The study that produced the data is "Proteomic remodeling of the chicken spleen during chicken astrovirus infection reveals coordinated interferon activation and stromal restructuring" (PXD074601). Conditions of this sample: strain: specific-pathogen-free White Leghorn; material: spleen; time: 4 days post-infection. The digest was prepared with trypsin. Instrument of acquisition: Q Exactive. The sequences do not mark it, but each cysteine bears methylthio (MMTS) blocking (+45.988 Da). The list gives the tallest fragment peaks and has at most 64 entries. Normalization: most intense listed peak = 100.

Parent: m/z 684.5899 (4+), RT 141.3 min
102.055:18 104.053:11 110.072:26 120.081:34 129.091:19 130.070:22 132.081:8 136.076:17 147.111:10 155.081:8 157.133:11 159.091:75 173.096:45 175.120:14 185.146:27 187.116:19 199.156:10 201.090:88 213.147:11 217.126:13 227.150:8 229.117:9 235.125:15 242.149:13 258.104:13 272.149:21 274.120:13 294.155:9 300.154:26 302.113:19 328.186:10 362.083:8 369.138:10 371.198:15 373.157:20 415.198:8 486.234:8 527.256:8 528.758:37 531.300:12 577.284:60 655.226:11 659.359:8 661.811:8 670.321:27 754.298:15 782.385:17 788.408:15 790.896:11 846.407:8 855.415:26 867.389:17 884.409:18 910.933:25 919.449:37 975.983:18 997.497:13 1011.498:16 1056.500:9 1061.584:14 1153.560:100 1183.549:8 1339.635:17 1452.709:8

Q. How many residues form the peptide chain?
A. 22 residues.

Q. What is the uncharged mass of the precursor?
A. 2734.330 Da. Working: subtract the proton mass 1.00728 from the m/z, then multiply by 4.

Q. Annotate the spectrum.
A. 175.120 = y1, 531.300 = y4, 659.359 = y5, 788.408 = y6, 919.449 = y7, 1056.500 = y8, 528.758 = y8^2, 1153.560 = y9, 577.284 = y9^2, 1339.635 = y10, 670.321 = y10^2, 1452.709 = y11, 790.896 = y12^2, 855.415 = y13^2, 975.983 = y15^2, 1011.498 = y16^2, 201.090 = b2, 300.154 = b3, 661.811 = y10-NH3^2, 782.385 = y12-NH3^2, 846.407 = y13-H2O^2, 910.933 = y14-NH3^2, 229.117 = EV internal, 242.149 = LQ internal, 274.120 = DW-CO internal, 302.113 = DW internal, 328.186 = VLD internal, 415.198 = LDW internal, 486.234 = LDWA internal, 754.298 = PHMEQM internal, 102.055 = imm(E), 104.053 = imm(M), 110.072 = imm(H), 159.091 = imm(W)

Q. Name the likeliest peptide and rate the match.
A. AEVLDWALQEQLWPHMEQMKPR (secure, 99%)

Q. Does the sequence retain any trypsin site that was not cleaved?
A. No site was missed.